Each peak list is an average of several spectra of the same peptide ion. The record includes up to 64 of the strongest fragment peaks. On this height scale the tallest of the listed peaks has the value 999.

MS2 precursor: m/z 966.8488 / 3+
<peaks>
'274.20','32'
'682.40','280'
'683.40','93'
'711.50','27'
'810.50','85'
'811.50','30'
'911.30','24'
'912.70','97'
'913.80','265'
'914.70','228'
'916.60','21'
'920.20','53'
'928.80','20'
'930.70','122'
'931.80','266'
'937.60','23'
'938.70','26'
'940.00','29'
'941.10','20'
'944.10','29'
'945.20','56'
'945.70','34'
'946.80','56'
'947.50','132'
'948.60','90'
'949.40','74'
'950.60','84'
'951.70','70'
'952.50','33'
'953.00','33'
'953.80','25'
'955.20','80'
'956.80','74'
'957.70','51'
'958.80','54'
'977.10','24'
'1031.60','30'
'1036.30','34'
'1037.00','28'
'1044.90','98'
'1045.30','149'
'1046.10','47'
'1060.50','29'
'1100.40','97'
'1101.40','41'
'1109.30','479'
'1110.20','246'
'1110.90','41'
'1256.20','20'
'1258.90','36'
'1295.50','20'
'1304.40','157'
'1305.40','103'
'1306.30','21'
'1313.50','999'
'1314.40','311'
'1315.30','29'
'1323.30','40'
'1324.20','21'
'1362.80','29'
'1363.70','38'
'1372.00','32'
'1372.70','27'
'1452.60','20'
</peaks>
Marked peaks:
  274.20 y2 +VR
  682.40 y6
  810.50 y7 +K
  947.50 y8 +H
  1060.50 y9 +L
  1258.90 y22^2+
  1323.30 y23^2+ +E
  1372.00 y24^2+ +P
  711.50 b6
  937.60 b8 +PE
  1452.60 b13
  920.20 b16^2+ +EEK
  1045.30 b18^2+ +LH
  1109.30 b19^2+ +K
  1313.50 b23^2+
  1304.40 b23-18^2+
  683.40 y6 iso1
  811.50 y7 iso1
  948.60 y8 iso1
Candidate: RPEVTKPEEVASEEEKLHKPPVDVR
Confidence in the match: near certain, 99%
Alternatives: n/a
Modified residues: none | Calculated mass: 2897.5247 Da | Matched intensity: 47% | Bonds covered: 11 of 24 | Source protein: Monocarboxylate transporter 4 (Slc16a3, O35910) | Residues: 419-443 | Species: Rattus norvegicus

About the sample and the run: The material is from Rattus norvegicus. Frag. method: CID. Low-resolution MS/MS; allow 0.5 m/z on fragment masses.